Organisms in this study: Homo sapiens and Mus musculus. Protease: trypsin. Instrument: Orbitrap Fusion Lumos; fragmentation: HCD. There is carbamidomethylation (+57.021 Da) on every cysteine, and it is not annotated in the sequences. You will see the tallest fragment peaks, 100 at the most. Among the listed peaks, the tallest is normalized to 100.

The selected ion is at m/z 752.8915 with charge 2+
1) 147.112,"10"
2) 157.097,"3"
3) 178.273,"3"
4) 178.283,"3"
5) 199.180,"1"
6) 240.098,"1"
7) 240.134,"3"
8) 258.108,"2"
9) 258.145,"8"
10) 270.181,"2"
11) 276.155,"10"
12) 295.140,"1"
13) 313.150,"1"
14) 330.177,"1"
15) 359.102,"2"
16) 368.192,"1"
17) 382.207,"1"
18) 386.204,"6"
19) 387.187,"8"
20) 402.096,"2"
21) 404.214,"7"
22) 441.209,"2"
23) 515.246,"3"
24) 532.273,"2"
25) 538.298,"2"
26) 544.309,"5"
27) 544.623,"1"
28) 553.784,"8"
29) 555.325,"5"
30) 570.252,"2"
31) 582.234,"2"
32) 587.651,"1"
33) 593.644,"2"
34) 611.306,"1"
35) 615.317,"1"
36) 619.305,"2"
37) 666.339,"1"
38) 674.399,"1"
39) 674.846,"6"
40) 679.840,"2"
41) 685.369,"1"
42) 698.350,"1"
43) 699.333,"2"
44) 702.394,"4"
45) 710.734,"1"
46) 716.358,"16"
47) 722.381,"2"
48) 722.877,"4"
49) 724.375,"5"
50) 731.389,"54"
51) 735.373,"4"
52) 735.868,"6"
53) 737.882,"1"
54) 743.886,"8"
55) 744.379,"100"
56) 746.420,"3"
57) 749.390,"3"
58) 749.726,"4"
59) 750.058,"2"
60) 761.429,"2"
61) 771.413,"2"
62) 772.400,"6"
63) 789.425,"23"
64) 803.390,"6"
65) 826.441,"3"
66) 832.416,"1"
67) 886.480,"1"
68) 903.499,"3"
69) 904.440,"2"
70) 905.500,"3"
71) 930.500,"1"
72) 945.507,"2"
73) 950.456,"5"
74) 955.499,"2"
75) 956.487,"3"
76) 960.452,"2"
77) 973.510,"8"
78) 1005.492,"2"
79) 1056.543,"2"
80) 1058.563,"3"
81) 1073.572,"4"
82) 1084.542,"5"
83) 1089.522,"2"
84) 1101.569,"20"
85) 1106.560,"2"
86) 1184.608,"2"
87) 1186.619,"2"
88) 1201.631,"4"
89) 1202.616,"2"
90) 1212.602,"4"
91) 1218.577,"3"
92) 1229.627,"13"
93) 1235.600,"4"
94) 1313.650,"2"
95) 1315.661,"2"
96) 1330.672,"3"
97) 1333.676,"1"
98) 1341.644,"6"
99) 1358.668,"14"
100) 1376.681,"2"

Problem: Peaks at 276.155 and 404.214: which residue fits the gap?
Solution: The interval measures 128.059 and matches glutamine (Q), residue mass 128.059.

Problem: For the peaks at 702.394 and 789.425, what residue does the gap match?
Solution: The gap is 87.031, which matches serine (S), residue mass 87.032.

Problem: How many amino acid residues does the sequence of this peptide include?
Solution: Residue count: 12.

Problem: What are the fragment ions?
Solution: 147.112 is y1 +K, 276.155 is y2 +E, 404.214 is y3 +Q, 532.273 is y4 +Q, 619.305 is y5 +S, 716.358 is y6 +P, 803.390 is y7 +S, 950.456 is y8 +F, 1106.560 is y9 +R, 553.784 is y9^2+, 1235.600 is y10 +E, 674.846 is y11^2+ +I, 157.097 is b1 +(carb)-L, 270.181 is b2 +I, 555.325 is b4 +ER, 702.394 is b5 +F, 789.425 is b6 +S, 886.480 is b7 +P, 973.510 is b8 +S, 1101.569 is b9 +Q, 1229.627 is b10 +Q, 615.317 is b10^2+, 1358.668 is b11 +E, 679.840 is b11^2+, 258.145 is y2-H2O, 386.204 is y3-H2O, 387.187 is y3-NH3, 515.246 is y4-NH3, 698.350 is y6-H2O, 699.333 is y6-NH3, 1089.522 is y9-NH3, 1218.577 is y10-NH3, 1330.672 is y11-H2O, 666.339 is y11-NH3^2+, 538.298 is b4-NH3, 685.369 is b5-NH3, 771.413 is b6-H2O, 772.400 is b6-NH3, 955.499 is b8-H2O, 956.487 is b8-NH3, 1084.542 is b9-NH3, 1212.602 is b10-NH3, 1341.644 is b11-NH3, 674.399 is a5, 761.429 is a6, 1073.572 is a9, 1201.631 is a10, 743.886 is p-H2O^2+, 744.379 is p-NH3^2+, 240.098 is QE-H2O internal, 258.108 is QE internal, 295.140 is PSQ-H2O internal, 313.150 is PSQ internal, 441.209 is PSQQ internal, 570.252 is PSQQE internal

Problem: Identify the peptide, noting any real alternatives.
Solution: (carb)-LIERFSPSQQEK (highly likely)